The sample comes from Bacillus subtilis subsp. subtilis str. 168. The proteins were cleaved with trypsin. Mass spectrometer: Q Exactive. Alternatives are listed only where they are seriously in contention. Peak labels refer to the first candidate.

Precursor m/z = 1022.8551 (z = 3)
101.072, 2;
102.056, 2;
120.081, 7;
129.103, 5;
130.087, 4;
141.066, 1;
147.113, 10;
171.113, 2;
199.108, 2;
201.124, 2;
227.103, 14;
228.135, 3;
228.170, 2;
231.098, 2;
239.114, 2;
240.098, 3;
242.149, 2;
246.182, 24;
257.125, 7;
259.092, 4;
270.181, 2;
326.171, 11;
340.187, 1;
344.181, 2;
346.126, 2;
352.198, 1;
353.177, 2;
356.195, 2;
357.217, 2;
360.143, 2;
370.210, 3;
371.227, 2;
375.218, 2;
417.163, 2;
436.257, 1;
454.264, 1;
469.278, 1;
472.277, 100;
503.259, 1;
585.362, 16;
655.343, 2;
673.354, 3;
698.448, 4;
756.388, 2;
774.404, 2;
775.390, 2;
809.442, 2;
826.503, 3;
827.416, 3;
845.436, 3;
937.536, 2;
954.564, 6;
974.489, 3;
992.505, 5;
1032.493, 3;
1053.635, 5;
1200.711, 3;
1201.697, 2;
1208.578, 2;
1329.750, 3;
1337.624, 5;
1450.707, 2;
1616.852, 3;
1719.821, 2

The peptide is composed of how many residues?
29 residues in total.

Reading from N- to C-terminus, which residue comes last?
Lysine (K)

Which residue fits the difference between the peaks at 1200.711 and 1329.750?
The gap equals 129.039 and corresponds to glutamate (E), which has a residue mass of 129.043.

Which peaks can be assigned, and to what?
147.113  y1 +K
246.182  y2 +V
472.277  y4 +PE
585.362  y5 +L
698.448  y6 +L
826.503  y7 +Q
954.564  y8 +Q
1053.635  y9 +V
1200.711  y10 +F
1329.750  y11 +E
1616.852  y14 +GTE
171.113  b2 +LG
270.181  b3 +V
371.227  b4 +T
673.354  b8
774.404  b9 +T
845.436  b10 +A
992.505  b11 +F
1208.578  b13 +SE
1337.624  b14 +E
1450.707  b15 +L
129.103  y1-H2O
130.087  y1-NH3
228.170  y2-H2O
357.217  y3-H2O
454.264  y4-H2O
937.536  y8-NH3
469.278  y8-NH3 2+
655.343  b8-H2O
756.388  b9-H2O
974.489  b11-H2O
1719.821  b18-H2O
199.108  internal-PE-CO
201.124  internal-VT
227.103  internal-PE
228.135  internal-VQ
231.098  internal-TE
242.149  internal-QL
257.125  internal-QQ
259.092  internal-EE
326.171  internal-PEV
340.187  internal-LPE
346.126  internal-SEE
356.195  internal-VQQ
360.143  internal-TEE
370.210  internal-QQL
417.163  internal-GTEE
503.259  internal-FVQQ
101.072  Q immonium
102.056  E immonium
120.081  F immonium

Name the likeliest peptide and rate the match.
LGVTSGSATAFSEELGTEEFVQQLLPEVK - very high, 99%

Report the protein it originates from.
1-phosphofructokinase (fruK, O31714), residues 271 to 299.

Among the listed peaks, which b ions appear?
b2, b3, b4, b8, b9, b10, b11, b13, b14 and b15.

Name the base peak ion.
Peak m/z 472.277 -> y4: the last 4 residues (PEVK), charge 1+.

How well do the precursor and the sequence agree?
Calc. m/z 1022.8554, error -0.3 ppm.